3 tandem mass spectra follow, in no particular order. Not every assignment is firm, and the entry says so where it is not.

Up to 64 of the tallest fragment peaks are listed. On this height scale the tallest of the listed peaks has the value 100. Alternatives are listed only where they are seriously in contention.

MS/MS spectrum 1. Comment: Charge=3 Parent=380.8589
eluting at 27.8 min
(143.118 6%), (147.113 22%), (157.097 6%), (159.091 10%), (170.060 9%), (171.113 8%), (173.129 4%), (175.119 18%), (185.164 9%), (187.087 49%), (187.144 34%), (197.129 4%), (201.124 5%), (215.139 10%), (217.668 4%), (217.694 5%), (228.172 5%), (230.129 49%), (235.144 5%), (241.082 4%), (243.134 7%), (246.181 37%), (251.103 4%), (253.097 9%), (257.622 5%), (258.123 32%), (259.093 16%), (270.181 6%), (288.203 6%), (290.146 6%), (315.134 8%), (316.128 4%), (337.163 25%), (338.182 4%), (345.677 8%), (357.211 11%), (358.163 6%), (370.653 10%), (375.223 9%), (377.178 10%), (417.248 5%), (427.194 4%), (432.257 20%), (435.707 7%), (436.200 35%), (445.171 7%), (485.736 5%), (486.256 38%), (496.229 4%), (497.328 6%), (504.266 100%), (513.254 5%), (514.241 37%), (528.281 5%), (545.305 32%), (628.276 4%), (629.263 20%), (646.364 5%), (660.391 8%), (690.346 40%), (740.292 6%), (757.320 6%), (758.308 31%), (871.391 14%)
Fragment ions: 143.12 [a2], 171.11 [b2], 175.12 [y1], 257.62 [y4^2+], 270.18 [b3], 290.15 [y2], 315.13 [y5^2+], 358.16 [int IED], 370.65 [y6-18^2+], 377.18 [y3], 427.19 [y7-18^2+], 436.20 [y7^2+], 485.74 [y8^2+], 496.23 [y4-18], 514.24 [y4], 629.26 [y5], 740.29 [y6-18], 758.31 [y6], 871.39 [y7]
Matches:
  LGVIEDHSN[Deamidated]R | 99%
Order taken from the database: L1-G2

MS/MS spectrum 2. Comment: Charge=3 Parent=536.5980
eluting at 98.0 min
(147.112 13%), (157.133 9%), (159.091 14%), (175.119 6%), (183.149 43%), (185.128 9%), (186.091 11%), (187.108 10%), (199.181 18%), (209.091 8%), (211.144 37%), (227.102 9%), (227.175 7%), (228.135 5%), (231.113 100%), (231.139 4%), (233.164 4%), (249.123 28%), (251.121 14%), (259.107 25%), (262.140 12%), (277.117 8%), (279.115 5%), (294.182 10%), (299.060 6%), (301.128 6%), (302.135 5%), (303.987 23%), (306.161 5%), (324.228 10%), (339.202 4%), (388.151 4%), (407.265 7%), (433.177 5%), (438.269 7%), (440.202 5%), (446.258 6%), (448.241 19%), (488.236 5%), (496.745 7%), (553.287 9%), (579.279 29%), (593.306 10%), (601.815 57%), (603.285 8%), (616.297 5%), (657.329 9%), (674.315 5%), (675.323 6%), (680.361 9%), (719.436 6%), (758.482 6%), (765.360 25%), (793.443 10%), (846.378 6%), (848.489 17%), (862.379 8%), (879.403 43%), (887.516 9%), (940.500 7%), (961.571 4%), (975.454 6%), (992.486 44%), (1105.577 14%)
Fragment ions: 147.11 [y1], 159.09 [imm. W], 183.15 [int PL-28], 199.18 [int LL-28], 209.09 [int EP-18], 211.14 [int PL], 227.10 [int EP], 227.18 [int LL], 228.14 [int LN], 249.12 [a2], 259.11 [b2-18], 262.14 [y2], 277.12 [b2], 301.13 [int NW], 302.14 [int K[Carboxymethyl]D], 324.23 [int PLL], 388.15 [b3-18], 433.18 [int MK[Carboxymethyl]D], 438.27 [int PLLN], 440.20 [y6^2+], 448.24 [y3], 488.24 [y7-17^2+], 496.75 [y7^2+], 553.29 [y8^2+], 579.28 [y4], 593.31 [y9-17^2+], 601.82 [y9^2+], 616.30 [b5], 657.33 [y10-18^2+], 765.36 [y5], 862.38 [y6-17], 879.40 [y6], 975.45 [y7-17], 992.49 [y7], 1105.58 [y8]
Matches:
  EFEPLLNWMK[Carboxymethyl]DK | 75%

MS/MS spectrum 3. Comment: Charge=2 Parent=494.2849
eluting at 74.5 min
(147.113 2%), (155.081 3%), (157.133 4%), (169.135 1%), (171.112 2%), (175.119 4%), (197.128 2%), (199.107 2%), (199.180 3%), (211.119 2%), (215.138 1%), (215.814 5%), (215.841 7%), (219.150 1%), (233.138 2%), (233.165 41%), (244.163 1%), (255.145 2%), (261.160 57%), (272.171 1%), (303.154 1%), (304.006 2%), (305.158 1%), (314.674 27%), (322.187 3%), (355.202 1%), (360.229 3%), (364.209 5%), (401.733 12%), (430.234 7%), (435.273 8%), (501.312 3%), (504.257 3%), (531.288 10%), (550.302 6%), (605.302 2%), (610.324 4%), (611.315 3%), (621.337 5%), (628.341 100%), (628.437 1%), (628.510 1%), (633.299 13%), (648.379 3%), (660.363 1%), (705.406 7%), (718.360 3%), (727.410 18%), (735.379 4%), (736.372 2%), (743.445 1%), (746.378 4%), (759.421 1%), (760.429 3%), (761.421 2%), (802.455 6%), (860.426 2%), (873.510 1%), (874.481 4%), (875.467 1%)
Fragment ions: 169.14 [int VP-28], 171.11 [int PT-28], 175.12 [y1], 197.13 [int VP], 199.11 [int PT], 233.17 [a2], 255.15 [y2-17], 261.16 [b2], 272.17 [y2], 314.67 [y6^2+], 355.20 [y7-18^2+], 360.23 [b3], 364.21 [y7^2+], 531.29 [y5], 611.32 [y6-17], 628.34 [y6], 727.41 [y7], 874.48 [y8]
Matches:
  LFVPTSAPR | 99%
Cleavage: one end was not made by the enzyme
Order taken from the database: T5-A7

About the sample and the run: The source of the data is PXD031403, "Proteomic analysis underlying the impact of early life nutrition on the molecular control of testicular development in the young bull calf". The sample was taken from Bos taurus. The sample: material: testes parenchyma. The peptides result from digestion with trypsin. The instrument was Q Exactive, and the fragmentation method was HCD.